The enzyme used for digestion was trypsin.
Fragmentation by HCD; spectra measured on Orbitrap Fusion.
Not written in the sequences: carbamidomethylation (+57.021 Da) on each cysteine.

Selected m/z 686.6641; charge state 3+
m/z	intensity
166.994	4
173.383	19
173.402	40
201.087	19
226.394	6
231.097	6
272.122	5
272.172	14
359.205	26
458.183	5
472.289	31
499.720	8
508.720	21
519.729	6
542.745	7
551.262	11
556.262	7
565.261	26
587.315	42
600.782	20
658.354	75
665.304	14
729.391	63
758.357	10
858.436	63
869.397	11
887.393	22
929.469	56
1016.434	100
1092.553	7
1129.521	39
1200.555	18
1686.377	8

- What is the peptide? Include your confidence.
  1) GFDHTTVEEIAQ(deam)AADISPR, confident

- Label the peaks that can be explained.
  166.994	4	?
173.383	19	?
173.402	40	?
201.087	19	internal-AQ(deam)
226.394	6	?
231.097	6	?
272.122	5	?
272.172	14	y2
359.205	26	y3
458.183	5	?
472.289	31	y4
499.720	8	b9-H2O^2
508.720	21	b9^2
519.729	6	?
542.745	7	?
551.262	11	?
556.262	7	b10-H2O^2
565.261	26	b10^2
587.315	42	y5
600.782	20	b11^2
658.354	75	y6
665.304	14	b12^2
729.391	63	y7
758.357	10	?
858.436	63	y8
869.397	11	?
887.393	22	b8
929.469	56	y9
1016.434	100	b9
1092.553	7	?
1129.521	39	b10
1200.555	18	b11
1686.377	8	?